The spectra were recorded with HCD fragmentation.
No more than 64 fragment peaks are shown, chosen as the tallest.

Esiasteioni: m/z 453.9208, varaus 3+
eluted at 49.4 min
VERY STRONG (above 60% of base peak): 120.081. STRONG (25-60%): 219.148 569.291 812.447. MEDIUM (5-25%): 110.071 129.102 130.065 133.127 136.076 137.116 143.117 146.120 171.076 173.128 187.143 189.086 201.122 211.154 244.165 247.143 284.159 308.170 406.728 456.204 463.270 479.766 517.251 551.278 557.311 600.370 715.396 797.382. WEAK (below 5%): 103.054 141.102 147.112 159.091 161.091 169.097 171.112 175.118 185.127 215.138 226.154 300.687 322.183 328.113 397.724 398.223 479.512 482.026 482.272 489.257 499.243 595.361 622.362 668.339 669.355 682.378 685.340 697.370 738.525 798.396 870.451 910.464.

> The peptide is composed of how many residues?
12 residues.

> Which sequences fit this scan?
FVTSLPDDKIPK
Certainty: near certain, 99%

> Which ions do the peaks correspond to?
147.112 [y1+] | 244.165 [y2+] | 600.370 [y5+] | 300.687 [y5++] | 715.396 [y6+] | 812.447 [y7+] | 406.728 [y7++] | 463.270 [y8++] | 557.311 [y10++] | 247.143 [b2+] | 129.102 [y1-H2O+] | 226.154 [y2-H2O+] | 397.724 [y7-H2O++] | 219.148 [a2+] | 161.091 [int. TS-CO] | 171.076 [int. TS-H2O] | 173.128 [int. VT-CO] | 189.086 [int. TS] | 201.122 [int. VT] | 328.113 [int. PDD] | 456.204 [int. PDDK] | 569.291 [int. PDDKI] | 120.081 [immonium F] | 398.223 [y7-H2O++ M+1]

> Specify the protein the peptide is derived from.
Tripeptidyl-peptidase 2 (TPP2, P29144), residues 950 to 961.